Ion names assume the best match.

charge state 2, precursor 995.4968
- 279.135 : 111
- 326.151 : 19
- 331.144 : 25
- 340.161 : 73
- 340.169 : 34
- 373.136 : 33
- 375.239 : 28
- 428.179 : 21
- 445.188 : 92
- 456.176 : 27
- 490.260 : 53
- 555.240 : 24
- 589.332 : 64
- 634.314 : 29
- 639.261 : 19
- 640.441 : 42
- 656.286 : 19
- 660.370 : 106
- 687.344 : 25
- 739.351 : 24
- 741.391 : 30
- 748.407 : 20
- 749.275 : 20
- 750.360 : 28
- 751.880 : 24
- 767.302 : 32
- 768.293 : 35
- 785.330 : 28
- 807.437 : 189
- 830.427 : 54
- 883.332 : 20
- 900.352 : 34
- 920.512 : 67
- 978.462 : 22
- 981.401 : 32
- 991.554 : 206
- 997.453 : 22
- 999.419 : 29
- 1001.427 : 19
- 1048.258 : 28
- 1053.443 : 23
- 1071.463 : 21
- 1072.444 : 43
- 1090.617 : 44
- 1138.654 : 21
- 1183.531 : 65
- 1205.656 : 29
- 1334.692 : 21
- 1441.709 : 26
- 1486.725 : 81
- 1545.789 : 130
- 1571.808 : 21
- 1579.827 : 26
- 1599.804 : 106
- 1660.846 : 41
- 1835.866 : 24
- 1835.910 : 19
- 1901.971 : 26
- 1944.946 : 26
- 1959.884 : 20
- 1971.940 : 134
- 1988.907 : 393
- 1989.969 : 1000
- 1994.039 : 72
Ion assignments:
* 331.14 = b3
* 375.24 = y3
* 445.19 = b4
* 456.18 = int PNED
* 490.26 = y4
* 555.24 = int PNEDV
* 589.33 = y5
* 639.26 = b6-NH3
* 656.29 = b6
* 660.37 = y6
* 767.30 = b7-H2O
* 768.29 = b7-NH3
* 785.33 = b7
* 807.44 = y7
* 830.43 = y15^2+
* 883.33 = b8-NH3
* 900.35 = b8
* 920.51 = y8
* 981.40 = b9-H2O
* 991.55 = y9
* 999.42 = b9
* 1053.44 = b10-NH3
* 1090.62 = y10
* 1183.53 = b11
* 1205.66 = y11
* 1334.69 = y12
* 1545.79 = y14
* 1989.97 = prec
Candidate sequences:
1. VGC(+71.04)NPNEDVAIFAVDSLR (near certain)
Mods: propionamide on C3
Calculated mass: 1988.9626 Da
Mass error: +8.3 ppm
Intensity explained: 59%
Bonds covered: 12 of 17
Precursor neutral mass: 1988.979 Da
Order taken from the database: V1-C3, P5-N6, S16-R18

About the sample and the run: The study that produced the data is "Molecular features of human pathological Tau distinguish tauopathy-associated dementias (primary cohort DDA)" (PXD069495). The sample was obtained from Homo sapiens. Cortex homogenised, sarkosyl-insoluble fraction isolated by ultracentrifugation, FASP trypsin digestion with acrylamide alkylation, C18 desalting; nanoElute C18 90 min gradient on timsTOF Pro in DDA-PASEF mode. Recorded for this sample: material: cerebral cortex; clinical group: Alzheimer disease; extract: sarkosyl-insoluble fraction. Enzymatic digestion was performed using trypsin. Tandem mass spectra were obtained on timsTOF Pro.